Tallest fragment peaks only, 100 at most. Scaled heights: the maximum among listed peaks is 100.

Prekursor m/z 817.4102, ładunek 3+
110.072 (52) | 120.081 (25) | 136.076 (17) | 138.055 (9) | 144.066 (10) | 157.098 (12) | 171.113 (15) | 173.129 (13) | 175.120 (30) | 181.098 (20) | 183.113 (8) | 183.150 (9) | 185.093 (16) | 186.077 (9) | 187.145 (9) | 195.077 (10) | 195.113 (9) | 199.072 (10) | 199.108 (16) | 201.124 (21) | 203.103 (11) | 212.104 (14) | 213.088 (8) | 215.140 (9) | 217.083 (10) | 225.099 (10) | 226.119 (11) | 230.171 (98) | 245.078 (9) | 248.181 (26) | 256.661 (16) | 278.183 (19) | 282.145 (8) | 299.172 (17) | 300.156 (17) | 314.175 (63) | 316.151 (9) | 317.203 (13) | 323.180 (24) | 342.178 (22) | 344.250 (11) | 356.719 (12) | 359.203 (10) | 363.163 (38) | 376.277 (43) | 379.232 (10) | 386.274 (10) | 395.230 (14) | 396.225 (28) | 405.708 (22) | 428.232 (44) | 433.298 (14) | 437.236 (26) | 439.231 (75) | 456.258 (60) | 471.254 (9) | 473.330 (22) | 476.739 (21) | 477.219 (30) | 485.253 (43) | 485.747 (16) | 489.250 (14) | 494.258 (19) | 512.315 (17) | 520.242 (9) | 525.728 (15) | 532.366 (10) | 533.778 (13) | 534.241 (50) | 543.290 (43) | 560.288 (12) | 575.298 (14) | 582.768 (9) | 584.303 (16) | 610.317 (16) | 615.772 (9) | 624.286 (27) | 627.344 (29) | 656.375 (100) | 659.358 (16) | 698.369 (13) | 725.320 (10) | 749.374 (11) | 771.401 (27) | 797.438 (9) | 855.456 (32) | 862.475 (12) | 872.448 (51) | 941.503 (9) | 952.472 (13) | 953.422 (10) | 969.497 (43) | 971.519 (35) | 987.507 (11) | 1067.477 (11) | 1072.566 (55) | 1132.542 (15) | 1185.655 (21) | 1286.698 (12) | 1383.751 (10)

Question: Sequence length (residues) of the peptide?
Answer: Number of residues: 20.

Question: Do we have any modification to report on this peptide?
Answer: Yes. Present: a TMT 6/10/11-plex tag on the N-terminus and phosphorylation on S3.

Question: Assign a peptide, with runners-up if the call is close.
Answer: (tmt)-RGS(ph)DIDNPTLTVTDISPPSR
Certainty: almost certain
Other contenders: n/a

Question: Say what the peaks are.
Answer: {"157.098": "internal-SP-CO", "171.113": "internal-PT-CO", "173.129": "internal-TV-CO", "175.120": "y1", "181.098": "internal-PT-H2O", "183.113": "internal-TV-H2O", "185.093": "internal-SP", "187.145": "internal-TL-CO", "195.113": "internal-PP", "199.072": "internal-TD-H2O", "199.108": "internal-PT", "201.124": "internal-TV", "212.104": "internal-NP", "215.140": "internal-TL", "217.083": "internal-TD", "230.171": "whole tag", "256.661": "b3-H3PO4^2", "282.145": "internal-SPP", "314.175": "b4-H3PO4^2", "316.151": "internal-VTD", "342.178": "y3-NH3", "359.203": "y3", "363.163": "b4^2", "386.274": "b1", "395.230": "internal-ISPP", "428.232": "b6-H3PO4^2", "439.231": "y4-NH3", "456.258": "y4", "477.219": "b6^2", "485.253": "b7-H3PO4^2", "485.747": "b7-H3PO4^2 13C", "512.315": "b3-H3PO4", "525.728": "b7-NH3^2", "533.778": "b8-H3PO4^2", "534.241": "b7^2", "543.290": "y5", "582.768": "b8^2", "584.303": "b9-H3PO4^2", "624.286": "b9-H2O^2", "627.344": "b4-H3PO4", "656.375": "y6", "725.320": "b4", "771.401": "y7", "855.456": "b6-H3PO4", "872.448": "y8", "969.497": "b7-H3PO4", "971.519": "y9", "1067.477": "b7", "1072.566": "y10", "1185.655": "y11", "1286.698": "y12", "1383.751": "y13"}

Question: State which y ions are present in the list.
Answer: y1, y3, y4, y5, y6, y7, y8, y9, y10, y11, y12 and y13.

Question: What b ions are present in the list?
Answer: b1, b4, b6, b7 and b8.

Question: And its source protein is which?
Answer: Mitogen-activated protein kinase kinase kinase 2 (Map3k2, Q61083), residues 329 to 348.

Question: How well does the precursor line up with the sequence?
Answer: m/z (calc) = 817.4090; error = +1.4 ppm.